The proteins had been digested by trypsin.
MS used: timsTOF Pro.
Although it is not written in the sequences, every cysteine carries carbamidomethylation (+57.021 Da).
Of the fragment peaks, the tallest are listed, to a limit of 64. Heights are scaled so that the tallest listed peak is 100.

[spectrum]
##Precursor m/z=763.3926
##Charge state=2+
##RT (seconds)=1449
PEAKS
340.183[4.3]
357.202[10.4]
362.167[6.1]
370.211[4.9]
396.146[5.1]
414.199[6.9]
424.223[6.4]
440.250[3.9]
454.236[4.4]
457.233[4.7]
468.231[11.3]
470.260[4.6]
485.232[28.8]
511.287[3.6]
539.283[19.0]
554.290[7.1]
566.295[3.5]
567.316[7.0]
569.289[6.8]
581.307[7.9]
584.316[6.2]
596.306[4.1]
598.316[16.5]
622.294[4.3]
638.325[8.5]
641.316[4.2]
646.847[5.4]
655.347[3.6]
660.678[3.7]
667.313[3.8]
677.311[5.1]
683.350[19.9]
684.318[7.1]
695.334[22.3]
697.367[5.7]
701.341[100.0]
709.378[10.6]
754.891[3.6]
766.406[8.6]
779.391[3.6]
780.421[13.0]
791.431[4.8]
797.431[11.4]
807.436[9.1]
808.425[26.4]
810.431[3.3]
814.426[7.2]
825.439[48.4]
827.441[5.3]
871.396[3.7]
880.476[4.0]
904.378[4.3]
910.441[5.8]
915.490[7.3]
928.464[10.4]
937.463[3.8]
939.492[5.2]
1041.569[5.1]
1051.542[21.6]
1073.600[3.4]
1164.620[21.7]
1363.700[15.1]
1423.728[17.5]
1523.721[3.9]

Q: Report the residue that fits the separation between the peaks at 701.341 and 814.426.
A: Between the peaks lies a gap of 113.085, matching leucine or isoleucine (L/I), for which the residue mass is 113.084.

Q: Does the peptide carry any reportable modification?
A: No reportable modification.

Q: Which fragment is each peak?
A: 362.167 is y4+ | 701.341 is y7+ | 814.426 is y8+ | 928.464 is y9+ | 1041.569 is y10+ | 485.232 is b5+ | 598.316 is b6+ | 825.439 is b8+ | 1051.542 is b10+ | 1164.620 is b11+ | 1363.700 is b13+ | 457.233 is y5-H2O+ | 684.318 is y7-NH3+ | 910.441 is y9-H2O+ | 695.334 is b7-NH3+ | 807.436 is b8-H2O+ | 808.425 is b8-NH3+ | 754.891 is parent-NH3++ | 340.183 is int. LPE | 414.199 is int. GLNE | 470.260 is int. LNEI | 539.283 is int. PELQA

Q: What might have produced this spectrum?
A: AGLNEINLPELQAGS
Chance of being right: 0.99
Other contenders: none

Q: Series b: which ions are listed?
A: b5, b6, b8, b10, b11 and b13.

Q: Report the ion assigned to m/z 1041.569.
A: The signal at m/z 1041.569 corresponds to y10+, namely the last 10 residues (INLPELQAGS), charge 1+.

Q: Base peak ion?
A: The ion observed at m/z 701.341 is y7+. It represents the last 7 residues (PELQAGS), charge 1+.